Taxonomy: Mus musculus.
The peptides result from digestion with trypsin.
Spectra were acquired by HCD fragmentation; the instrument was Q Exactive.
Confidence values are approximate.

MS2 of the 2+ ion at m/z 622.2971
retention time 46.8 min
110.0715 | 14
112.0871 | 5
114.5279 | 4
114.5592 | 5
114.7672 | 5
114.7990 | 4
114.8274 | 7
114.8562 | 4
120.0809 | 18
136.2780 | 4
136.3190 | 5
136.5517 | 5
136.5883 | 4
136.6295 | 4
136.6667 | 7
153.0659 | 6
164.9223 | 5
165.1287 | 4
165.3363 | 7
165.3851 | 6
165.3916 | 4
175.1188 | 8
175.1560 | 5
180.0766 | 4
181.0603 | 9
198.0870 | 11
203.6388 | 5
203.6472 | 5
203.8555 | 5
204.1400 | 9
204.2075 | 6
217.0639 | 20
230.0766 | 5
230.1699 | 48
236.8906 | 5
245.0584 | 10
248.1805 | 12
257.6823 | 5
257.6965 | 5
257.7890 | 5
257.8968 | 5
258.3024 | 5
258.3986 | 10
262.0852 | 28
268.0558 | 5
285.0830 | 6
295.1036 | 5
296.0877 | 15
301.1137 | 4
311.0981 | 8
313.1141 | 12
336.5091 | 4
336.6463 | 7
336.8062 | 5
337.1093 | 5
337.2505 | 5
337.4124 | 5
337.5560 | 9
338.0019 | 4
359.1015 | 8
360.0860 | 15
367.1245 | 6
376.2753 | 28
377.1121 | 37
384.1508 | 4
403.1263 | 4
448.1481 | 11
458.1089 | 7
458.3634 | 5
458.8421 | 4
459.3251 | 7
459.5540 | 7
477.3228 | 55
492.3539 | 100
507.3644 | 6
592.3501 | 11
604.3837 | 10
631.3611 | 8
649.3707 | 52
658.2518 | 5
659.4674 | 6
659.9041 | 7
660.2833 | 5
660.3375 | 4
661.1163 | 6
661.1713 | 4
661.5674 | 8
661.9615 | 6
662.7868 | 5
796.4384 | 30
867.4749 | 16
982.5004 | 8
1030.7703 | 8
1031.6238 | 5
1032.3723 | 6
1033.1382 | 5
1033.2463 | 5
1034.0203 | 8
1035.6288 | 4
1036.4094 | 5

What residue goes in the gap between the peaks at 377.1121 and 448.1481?
They sit 71.0360 apart, and that matches alanine (A) (residue mass 71.0371).

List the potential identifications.
M[Oxidation]NDAFGDTK[TMT6plex]
Confidence: 0.99

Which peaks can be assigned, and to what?
120.0809 = imm F, 198.0870 = b_2-CH4SO, 230.1699 = whole tag, 245.0584 = b_2-NH3, 262.0852 = b_2, 301.1137 = internal NDA, 313.1141 = b_3-CH4SO, 359.1015 = b_3-H2O, 360.0860 = b_3-NH3, 376.2753 = y_1, 377.1121 = b_3, 384.1508 = b_4-CH4SO, 448.1481 = b_4, 477.3228 = y_2, 592.3501 = y_3, 631.3611 = y_4-H2O, 649.3707 = y_4, 796.4384 = y_5, 867.4749 = y_6, 982.5004 = y_7

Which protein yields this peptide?
Transcription intermediary factor 1-beta (Trim28, Q62318), residues 796 to 804.

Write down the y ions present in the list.
y1, y2, y3, y4, y5, y6 and y7.